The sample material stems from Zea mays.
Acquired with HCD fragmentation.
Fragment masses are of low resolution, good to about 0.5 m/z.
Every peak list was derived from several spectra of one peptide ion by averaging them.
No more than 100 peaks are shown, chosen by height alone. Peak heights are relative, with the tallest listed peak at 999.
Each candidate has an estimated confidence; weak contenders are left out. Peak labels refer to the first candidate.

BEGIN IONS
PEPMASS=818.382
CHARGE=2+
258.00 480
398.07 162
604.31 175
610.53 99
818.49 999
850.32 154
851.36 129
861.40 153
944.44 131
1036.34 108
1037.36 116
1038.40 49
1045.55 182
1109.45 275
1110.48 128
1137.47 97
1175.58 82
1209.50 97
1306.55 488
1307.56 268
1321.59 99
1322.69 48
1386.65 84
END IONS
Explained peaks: b3 at 398.07, y5 at 604.31, y7 at 861.40, y9 at 1109.45, y9 M+1 at 1110.48
Assignment: SYFETM[+15.9949]QESELKK, 90%
Modifications: oxidation on M6
Molecular formula: C71H110N16O26S
Calculated mass: 1634.7498 Da
Matched intensity: 19%
Bonds covered: 4 of 12
Order taken from the database: S1-F3, T5-M6, Q7-E8, S9-K13